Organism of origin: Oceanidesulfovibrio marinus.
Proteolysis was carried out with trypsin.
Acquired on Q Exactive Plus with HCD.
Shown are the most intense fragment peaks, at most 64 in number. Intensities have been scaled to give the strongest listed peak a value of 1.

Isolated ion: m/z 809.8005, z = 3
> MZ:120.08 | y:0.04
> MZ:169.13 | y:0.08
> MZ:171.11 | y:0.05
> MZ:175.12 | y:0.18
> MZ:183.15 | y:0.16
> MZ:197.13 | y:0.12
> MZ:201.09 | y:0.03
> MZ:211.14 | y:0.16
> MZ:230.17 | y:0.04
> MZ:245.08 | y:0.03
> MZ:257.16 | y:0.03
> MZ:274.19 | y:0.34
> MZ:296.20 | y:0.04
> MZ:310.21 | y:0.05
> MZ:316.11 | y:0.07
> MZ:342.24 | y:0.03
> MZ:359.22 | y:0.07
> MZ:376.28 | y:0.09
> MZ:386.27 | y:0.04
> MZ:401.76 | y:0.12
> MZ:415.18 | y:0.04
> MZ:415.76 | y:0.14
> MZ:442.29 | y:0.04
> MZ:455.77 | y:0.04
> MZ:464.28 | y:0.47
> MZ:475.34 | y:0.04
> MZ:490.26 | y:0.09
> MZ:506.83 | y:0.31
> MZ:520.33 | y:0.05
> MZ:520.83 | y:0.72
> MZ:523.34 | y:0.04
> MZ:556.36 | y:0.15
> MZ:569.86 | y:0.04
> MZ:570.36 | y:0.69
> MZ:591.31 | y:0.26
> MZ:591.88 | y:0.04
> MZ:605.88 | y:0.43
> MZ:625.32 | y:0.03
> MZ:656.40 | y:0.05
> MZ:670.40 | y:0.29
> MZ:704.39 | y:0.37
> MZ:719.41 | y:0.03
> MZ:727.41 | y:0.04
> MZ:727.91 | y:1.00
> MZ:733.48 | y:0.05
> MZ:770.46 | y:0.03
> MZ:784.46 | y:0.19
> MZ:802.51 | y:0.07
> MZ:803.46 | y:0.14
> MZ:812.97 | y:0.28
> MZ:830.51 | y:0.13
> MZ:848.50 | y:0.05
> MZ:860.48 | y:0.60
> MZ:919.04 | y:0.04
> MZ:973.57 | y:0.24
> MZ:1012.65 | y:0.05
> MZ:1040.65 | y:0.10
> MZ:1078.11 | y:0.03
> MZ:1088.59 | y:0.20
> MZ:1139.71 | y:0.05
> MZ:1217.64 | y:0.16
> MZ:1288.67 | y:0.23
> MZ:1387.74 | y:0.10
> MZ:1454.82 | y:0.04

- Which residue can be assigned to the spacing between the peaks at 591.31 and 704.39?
  A residue mass of 113.08, that of leucine or isoleucine (L/I), matches the observed gap of 113.08.

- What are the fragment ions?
  immonium F 120.08 | int VA 171.11 | y(1) 175.12 | int LP-CO 183.15 | int AE 201.09 | int LP 211.14 | whole tag 230.17 | int ED 245.08 | y(2)-NH3 257.16 | y(2) 274.19 | int PIV 310.21 | int AED 316.11 | b(4)²⁺ 359.22 | b(1) 386.27 | int VAED 415.18 | b(5)²⁺ 415.76 | b(6)-NH3²⁺ 455.77 | b(6)²⁺ 464.28 | y(4) 490.26 | b(7)²⁺ 520.83 | b(8)²⁺ 570.36 | y(5) 591.31 | b(9)²⁺ 605.88 | int PIVAED 625.32 | b(10)²⁺ 670.40 | y(6) 704.39 | b(11)²⁺ 727.91 | b(12)²⁺ 784.46 | a(5) 802.51 | y(7) 803.46 | b(13)²⁺ 812.97 | b(5) 830.51 | y(8) 860.48 | b(15)²⁺ 919.04 | y(9) 973.57 | a(7) 1012.65 | b(7) 1040.65 | y(10) 1088.59 | b(8) 1139.71 | y(11) 1217.64 | y(12) 1288.67 | y(13) 1387.74 | b(11) 1454.82

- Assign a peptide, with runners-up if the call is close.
  * (tmt)-RFPSLPIVAEDLGVITSEVR | almost certain, 99%